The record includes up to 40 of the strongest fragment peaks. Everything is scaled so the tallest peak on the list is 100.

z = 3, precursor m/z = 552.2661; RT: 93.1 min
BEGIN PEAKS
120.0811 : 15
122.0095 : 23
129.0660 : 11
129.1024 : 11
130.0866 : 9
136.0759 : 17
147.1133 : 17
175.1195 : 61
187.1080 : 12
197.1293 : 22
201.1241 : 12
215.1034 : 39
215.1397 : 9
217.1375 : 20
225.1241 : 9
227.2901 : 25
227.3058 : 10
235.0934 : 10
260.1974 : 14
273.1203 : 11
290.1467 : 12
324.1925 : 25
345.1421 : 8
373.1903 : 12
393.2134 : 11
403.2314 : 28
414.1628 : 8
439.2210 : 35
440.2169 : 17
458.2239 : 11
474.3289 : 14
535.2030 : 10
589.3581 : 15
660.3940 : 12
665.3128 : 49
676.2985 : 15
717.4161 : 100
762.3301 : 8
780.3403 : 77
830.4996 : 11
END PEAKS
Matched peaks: y1-H2O+ 129.1024 | y1-NH3+ 130.0866 | y1+ 147.1133 | a2+ 217.1375 | y2+ 260.1974 | internal GADT 345.1421 | b3+ 373.1903 | y4+ 474.3289 | y5+ 589.3581 | y6+ 660.3940 | b6+ 676.2985 | y7+ 717.4161 | y8+ 830.4996
Candidate: MLQTSDC(mmts)LGADTLIK (prob. 99%)
Formula: C68H119N17O24S3
Calculated monoisotopic mass: 1653.7776 Da
Share of listed intensity explained: 31%
Residues the ladder does not order: M1-Q3, T4-D6, T12-L13

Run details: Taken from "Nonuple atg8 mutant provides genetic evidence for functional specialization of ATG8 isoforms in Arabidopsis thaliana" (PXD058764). Species of origin: Arabidopsis thaliana. Conditions of this sample: strain: Col-0; material: seedlings, 7-day-old; extract: streptavidin pull-down of biotinylated proteins, on-bead trypsin digest. The proteins underwent trypsin digestion. Mass spectrometer: Orbitrap Exploris 480. Fragmentation method: HCD.